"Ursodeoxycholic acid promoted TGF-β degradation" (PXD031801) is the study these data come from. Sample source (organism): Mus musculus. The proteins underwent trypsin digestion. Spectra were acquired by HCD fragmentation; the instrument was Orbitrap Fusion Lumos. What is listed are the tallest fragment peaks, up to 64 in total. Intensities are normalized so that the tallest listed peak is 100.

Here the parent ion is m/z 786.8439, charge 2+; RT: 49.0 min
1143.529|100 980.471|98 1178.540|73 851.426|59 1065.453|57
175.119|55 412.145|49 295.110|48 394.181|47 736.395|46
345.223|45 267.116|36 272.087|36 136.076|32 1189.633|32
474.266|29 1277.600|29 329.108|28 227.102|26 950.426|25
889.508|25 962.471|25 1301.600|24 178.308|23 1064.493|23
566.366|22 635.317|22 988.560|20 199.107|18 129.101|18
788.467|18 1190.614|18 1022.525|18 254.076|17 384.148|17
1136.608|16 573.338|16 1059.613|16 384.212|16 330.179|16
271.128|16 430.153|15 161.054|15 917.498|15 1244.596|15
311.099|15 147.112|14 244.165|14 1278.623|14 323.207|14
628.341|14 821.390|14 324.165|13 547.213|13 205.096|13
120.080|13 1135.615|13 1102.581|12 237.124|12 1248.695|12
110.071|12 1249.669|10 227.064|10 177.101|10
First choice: (fo)-DQGTYEDYVEGLR - moderate, 80%
Neutral mass: 1571.673 Da
Fragment annotation:
immonium Y: 136.076
y(1): 175.119
b(2)-18: 254.076
b(2): 272.087
b(3)-18: 311.099
b(3): 329.108
y(3): 345.223
b(4)-18: 412.145
b(4): 430.153
y(4): 474.266
y(5): 573.338
y(6): 736.395
y(7): 851.426
y(8): 980.471
y(9): 1143.529
y(11): 1301.600